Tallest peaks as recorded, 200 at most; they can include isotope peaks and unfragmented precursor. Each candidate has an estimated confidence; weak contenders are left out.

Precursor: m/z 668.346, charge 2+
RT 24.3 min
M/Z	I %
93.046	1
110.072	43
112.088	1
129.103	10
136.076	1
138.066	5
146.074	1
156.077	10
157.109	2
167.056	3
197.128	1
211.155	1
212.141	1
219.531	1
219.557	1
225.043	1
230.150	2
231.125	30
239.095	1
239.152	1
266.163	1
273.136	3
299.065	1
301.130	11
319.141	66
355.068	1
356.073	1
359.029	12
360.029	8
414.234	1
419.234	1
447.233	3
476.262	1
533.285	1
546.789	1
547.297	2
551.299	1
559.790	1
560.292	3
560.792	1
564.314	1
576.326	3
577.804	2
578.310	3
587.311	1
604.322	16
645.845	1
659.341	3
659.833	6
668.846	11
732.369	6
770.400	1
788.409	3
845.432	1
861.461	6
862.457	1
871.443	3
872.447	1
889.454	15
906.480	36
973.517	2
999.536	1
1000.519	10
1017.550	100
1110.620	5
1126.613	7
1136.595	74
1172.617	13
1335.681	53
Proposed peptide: RVYGQPSTKHY (0.99)
Elemental formula: C60H90N18O17 | Bond coverage: 6 of 10 | Protein match: E3 ubiquitin-protein ligase TRIM8 (TRIM8, Q9BZR9) | Precursor neutral mass: 1334.677 Da | Residues whose order the peaks leave open: R1-G4, P6-S7
Matched peaks: H immonium at 110.072, R-NH3 immonium at 112.088, Y immonium at 136.076, int TK-H2O at 212.141, int TK at 230.150, b2-NH3+ at 239.152, int KH at 266.163, y2-H2O+ at 301.130, y2+ at 319.141, int PSTK at 414.234, y3+ at 447.233, b4+ at 476.262, int PSTKH at 551.299, a5+ at 576.326, b10++ at 577.804, b5+ at 604.322, prec-H2O++ at 659.341, prec-NH3++ at 659.833, y6+ at 732.369, b7-H2O+ at 770.400, b7+ at 788.409, a8+ at 861.461, a8+ isotope at 862.457, b8-H2O+ at 871.443, b8-H2O+ isotope at 872.447, b8+ at 889.454, b9-H2O+ at 999.536, b9-NH3+ at 1000.519, b9+ at 1017.550, b10-H2O+ at 1136.595, prec+ at 1335.681

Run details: Sample from Homo sapiens. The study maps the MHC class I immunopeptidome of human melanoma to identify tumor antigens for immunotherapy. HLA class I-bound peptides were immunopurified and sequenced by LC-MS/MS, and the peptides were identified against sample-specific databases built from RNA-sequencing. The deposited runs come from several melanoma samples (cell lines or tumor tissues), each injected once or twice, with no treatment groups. Sample details: extract: MHC class I immunoprecipitated peptides. These peptides were analyzed without prior protease digestion. Run on orbitrap.